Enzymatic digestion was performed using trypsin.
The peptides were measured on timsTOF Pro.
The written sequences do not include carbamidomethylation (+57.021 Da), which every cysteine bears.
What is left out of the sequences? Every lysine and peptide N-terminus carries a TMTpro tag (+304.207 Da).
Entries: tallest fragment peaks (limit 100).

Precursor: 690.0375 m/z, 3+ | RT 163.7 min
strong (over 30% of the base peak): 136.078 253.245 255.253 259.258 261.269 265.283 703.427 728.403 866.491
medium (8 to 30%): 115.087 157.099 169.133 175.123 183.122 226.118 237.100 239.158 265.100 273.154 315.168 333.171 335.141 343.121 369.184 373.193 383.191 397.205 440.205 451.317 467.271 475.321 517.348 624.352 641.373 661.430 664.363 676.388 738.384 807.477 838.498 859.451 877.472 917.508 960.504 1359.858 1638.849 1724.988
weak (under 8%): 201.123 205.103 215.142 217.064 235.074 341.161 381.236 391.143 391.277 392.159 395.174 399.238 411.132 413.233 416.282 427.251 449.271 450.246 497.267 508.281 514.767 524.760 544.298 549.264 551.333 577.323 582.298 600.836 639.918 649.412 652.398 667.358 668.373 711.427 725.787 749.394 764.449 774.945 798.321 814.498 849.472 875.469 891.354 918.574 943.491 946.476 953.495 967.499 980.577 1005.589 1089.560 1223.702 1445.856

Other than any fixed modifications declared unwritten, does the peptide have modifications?
The answer is no.

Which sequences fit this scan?
GILDYLETMSPQQIR, 99%

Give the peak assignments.
  136.078 immonium Y
  399.238 y3-NH3
  475.321 b2
  624.352 y5-NH3
  641.373 y5
  703.427 b4
  728.403 y6
  838.498 a5
  859.451 y7
  866.491 b5
  960.504 y8